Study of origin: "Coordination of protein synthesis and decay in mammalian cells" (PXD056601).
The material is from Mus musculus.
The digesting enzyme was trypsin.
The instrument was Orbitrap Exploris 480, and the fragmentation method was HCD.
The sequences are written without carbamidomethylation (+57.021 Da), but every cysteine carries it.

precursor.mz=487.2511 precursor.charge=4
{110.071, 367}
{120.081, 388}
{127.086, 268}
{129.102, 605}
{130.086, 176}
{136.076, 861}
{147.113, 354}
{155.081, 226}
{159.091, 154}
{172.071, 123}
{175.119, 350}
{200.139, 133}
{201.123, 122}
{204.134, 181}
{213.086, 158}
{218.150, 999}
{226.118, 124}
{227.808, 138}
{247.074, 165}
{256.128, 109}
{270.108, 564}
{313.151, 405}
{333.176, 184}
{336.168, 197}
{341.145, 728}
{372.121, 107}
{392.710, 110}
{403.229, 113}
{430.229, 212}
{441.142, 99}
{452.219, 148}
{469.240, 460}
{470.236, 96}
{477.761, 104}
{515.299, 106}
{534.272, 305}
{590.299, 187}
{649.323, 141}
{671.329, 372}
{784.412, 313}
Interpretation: DKELYTQNGILHMLDR (90%)
Mods: none
Explained intensity: 32%
Cleavages seen: 7 of 15
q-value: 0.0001
Protein match: RNA polymerase II subunit A C-terminal domain phosphatase SSU72 (Ssu72, Q9CY97)
Neutral mass: 1944.975 Da
Labelled peaks: 110.071 [Imm-H] | 136.076 [Imm-Y] | 175.119 [y1] | 226.118 [b2-H2O] | 336.168 [y5²⁺] | 392.710 [y6²⁺] | 403.229 [y3] | 477.761 [y8²⁺] | 534.272 [y4] | 590.299 [y10-NH3²⁺] | 649.323 [b5] | 671.329 [y5] | 784.412 [y6]